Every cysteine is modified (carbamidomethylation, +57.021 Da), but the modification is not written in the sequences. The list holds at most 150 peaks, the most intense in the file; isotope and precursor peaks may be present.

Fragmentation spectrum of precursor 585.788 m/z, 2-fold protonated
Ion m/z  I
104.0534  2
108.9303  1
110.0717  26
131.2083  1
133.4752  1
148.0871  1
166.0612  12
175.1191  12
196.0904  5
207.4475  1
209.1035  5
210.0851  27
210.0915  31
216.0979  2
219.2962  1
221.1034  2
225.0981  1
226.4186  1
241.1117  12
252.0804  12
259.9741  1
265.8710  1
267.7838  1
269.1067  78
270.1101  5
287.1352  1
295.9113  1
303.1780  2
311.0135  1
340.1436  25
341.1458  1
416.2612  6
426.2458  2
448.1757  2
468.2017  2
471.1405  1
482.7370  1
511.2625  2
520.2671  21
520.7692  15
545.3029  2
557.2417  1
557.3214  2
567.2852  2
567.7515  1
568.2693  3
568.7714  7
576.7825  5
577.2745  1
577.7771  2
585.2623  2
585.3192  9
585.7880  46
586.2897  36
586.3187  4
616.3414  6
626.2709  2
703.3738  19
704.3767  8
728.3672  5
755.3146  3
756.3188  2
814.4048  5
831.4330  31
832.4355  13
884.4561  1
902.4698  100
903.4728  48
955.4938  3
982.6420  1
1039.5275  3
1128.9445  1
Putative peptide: MHAQSAELQR
Match probability: 0.99
Could also be: none
Modified residues: none
Theoretical neutral mass: 1169.5611 Da
Bond coverage: 9 of 9
Measured neutral mass: 1169.561 Da
Residues the ladder does not order: none
Peak identities:
m/z 175.1191: y1
m/z 303.1780: y2
m/z 416.2612: y3
m/z 545.3029: y4
m/z 616.3414: y5
m/z 703.3738: y6
m/z 831.4330: y7
m/z 902.4698: y8
m/z 1039.5275: y9
m/z 520.2671: y9(2+)
m/z 269.1067: b2
m/z 340.1436: b3
m/z 468.2017: b4
m/z 626.2709: b6
m/z 755.3146: b7
m/z 814.4048: y7-NH3
m/z 884.4561: y8-H2O
m/z 511.2625: y9-H2O(2+)
m/z 241.1117: a2
m/z 576.7825: precursor-H2O(2+)
m/z 577.2745: precursor-NH3(2+)
m/z 585.7880: precursor(2+)
m/z 209.1035: int HA
m/z 216.0979: int QS
m/z 287.1352: int AQS
m/z 104.0534: imm M
m/z 110.0717: imm H
m/z 270.1101: b2 M+1
m/z 341.1458: b3 M+1
m/z 520.7692: y9(2+) M+1
m/z 577.7771: precursor-NH3(2+) M+1
m/z 586.2897: precursor(2+) M+1
m/z 704.3767: y6 M+1
m/z 756.3188: b7 M+1
m/z 832.4355: y7 M+1
m/z 903.4728: y8 M+1

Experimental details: The sample was taken from Homo sapiens. Experimental condition: strain: U2OS; material: cells; extract: SUMO-modified peptides enriched; method: Q Exactive HF, fractionated; fraction: fraction 2. The method of fragmentation was HCD.